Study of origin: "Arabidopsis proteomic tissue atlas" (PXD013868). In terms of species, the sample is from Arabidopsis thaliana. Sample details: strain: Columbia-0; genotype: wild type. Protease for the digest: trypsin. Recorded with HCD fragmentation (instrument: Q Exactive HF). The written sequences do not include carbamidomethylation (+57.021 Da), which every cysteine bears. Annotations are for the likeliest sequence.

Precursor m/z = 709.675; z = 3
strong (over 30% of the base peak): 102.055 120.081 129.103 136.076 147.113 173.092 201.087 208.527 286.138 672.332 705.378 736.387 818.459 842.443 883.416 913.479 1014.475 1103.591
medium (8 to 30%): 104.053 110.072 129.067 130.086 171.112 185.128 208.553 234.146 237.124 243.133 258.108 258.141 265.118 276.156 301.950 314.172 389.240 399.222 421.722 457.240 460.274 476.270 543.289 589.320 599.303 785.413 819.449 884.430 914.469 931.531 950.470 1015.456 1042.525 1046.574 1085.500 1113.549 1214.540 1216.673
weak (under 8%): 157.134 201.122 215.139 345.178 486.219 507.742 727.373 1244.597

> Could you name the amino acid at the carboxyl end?
Lysine (K)

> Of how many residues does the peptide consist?
Residues: 19.

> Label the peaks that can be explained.
842.44 b8
672.33 b6
120.08 Imm-F
913.48 b9
883.42 y7
102.06 Imm-E
147.11 y1
1014.48 y8
736.39 y6
129.10 y1-H2O
1085.50 y9
460.27 y4
1042.53 b10
785.41 b7
1113.55 b11
276.16 y2
950.47 y8-CH4SO
421.72 b8 2+
457.24 b9 2+
130.09 y1-NH3
1214.54 y10
129.07 internal GA
389.24 y3
258.11 internal GAE
589.32 y5
243.13 internal EL
543.29 b5
104.05 Imm-M
258.14 y2-H2O
185.13 internal AL
171.11 internal GL
1244.60 b12
157.13 internal AL-CO
507.74 y8 2+
215.14 internal LT

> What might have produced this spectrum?
RGLTDELGAEAMM(+15.99)FEALEK (98%)
Looks chimeric with: AEIGDLITQLESK, 2+, precursor 708.88. Ions: b2 201.09, y2 234.15, b3 314.17, y4 476.27, b5 486.22, b6 599.30, y6 705.38, y7 818.46, y9 1046.57, y10 1103.59, y11 1216.67